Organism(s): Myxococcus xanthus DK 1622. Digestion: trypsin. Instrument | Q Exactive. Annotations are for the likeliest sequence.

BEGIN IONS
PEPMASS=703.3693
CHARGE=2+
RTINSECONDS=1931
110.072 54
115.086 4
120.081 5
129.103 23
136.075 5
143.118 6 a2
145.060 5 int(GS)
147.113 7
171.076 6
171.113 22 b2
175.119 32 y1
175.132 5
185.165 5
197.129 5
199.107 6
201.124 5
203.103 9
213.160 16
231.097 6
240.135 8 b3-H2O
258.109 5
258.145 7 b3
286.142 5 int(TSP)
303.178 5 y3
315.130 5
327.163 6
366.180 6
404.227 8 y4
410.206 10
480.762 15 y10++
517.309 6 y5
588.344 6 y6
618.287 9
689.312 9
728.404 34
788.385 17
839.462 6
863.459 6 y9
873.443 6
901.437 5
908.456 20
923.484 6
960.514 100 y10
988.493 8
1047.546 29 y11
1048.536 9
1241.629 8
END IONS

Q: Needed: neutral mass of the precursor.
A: By the relation M = (m/z − 1.00728) × 2, M is 1404.724 Da.

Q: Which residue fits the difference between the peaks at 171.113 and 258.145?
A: The residue matching the gap of 87.032 is serine (S), residue mass 87.032.

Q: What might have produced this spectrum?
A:
* LGSTSPSSTALTAGR [99%]

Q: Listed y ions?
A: y1, y3, y4, y5, y6, y9, y10 and y11.

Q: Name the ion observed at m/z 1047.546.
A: The identity of the m/z 1047.546 peak is y11: the last 11 residues (SPSSTALTAGR), charge 1+.

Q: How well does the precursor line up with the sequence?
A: The theoretical value, m/z 703.3677, yields a relative error of +2.3 ppm.

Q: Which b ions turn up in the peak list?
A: b2 and b3.